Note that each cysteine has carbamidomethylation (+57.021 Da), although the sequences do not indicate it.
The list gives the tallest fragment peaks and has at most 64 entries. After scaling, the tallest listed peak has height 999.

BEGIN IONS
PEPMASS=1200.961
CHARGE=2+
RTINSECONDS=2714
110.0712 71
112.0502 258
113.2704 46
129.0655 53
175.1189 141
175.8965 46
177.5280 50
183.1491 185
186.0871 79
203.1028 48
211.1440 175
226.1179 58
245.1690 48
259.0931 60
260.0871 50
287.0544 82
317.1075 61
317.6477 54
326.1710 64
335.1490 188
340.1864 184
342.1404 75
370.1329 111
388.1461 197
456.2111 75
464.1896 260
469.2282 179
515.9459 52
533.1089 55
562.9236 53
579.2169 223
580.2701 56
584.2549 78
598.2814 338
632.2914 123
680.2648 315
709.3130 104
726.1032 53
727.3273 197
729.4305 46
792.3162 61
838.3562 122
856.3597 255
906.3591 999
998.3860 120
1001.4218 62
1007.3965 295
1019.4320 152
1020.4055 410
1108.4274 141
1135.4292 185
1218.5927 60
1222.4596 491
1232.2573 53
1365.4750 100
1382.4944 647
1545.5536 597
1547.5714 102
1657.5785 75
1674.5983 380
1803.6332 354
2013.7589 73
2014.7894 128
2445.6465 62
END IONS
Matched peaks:
- 175.1189: y1
- 335.1490: y2
- 464.1896: y3
- 579.2169: y4
- 680.2648: y5
- 906.3591: y7
- 1020.4055: y8
- 1135.4292: y9
- 1222.4596: y10
- 1382.4944: y11
- 1545.5536: y12
- 1674.5983: y13
- 1803.6332: y14
- 2013.7589: y16
- 1007.3965: y16^2+
- 1108.4274: y18^2+
- 129.0655: b2
- 186.0871: b3
- 388.1461: b5
- 598.2814: b7
- 727.3273: b8
- 856.3597: b9
- 1019.4320: b10
- 1365.4750: y11-17
- 1657.5785: y13-17
- 998.3860: y16-18^2+
- 370.1329: b5-18
- 580.2701: b7-18
- 709.3130: b8-18
- 838.3562: b9-18
- 1001.4218: b10-18
- 183.1491: internal PL-28
- 211.1440: internal PL
- 259.0931: internal EE
- 260.0871: internal GSD
- 317.1075: internal SDN
- 326.1710: internal DPL
- 340.1864: internal PLE
- 469.2282: internal PLEE
- 632.2914: internal PLEEY
- 792.3162: internal PLEEYC
Candidate sequences:
1. AGGSDPLEEYCSDNPETDECR (0.99)
Explained intensity: 84%
Bonds covered: 16 of 20
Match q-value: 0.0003

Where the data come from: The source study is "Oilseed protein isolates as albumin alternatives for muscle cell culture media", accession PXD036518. Digestion: trypsin. Fragmentation: HCD; instrument: Orbitrap Exploris 480.